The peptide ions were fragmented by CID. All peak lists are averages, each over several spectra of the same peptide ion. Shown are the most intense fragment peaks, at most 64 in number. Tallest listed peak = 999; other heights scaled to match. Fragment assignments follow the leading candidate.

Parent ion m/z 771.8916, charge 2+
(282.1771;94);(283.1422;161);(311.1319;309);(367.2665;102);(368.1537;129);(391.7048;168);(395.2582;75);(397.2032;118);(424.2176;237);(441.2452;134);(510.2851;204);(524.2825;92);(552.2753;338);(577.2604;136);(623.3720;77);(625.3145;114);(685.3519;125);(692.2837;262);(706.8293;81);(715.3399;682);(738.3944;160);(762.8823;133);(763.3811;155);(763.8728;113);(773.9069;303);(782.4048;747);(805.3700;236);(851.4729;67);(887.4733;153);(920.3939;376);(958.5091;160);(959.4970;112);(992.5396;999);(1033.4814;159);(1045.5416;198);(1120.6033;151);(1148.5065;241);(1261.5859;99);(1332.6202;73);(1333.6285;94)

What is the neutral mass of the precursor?
1541.769 Da, found by subtracting 1.00728 from the m/z and multiplying the difference by 2.

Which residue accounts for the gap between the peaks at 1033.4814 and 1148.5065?
The difference is 115.0251, which corresponds to aspartate (D), residue mass 115.0269.

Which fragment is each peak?
577.2604 y6, 692.2837 y7, 805.3700 y8, 920.3939 y9, 1033.4814 y10, 1148.5065 y11, 1261.5859 y12, 1332.6202 y13, 715.3399 y14++, 282.1771 b3, 395.2582 b4, 510.2851 b5, 623.3720 b6, 738.3944 b7, 851.4729 b8, 706.8293 y14-NH3++, 367.2665 a4, 762.8823 p-H2O++, 397.2032 internal PALD, 625.3145 internal PALDLD, 763.3811 p-H2O++ iso1, 763.8728 p-H2O++ iso2, 1333.6285 y13 iso1

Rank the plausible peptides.
LPALDLDIDNGSSGR (99%)

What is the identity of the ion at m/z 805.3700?
The peak at m/z 805.3700 comes from y8, that is, the last 8 residues (IDNGSSGR), charge 1+.

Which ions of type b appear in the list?
b3, b4, b5, b6, b7 and b8.

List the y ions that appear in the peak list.
y6, y7, y8, y9, y10, y11, y12, y13 and y14.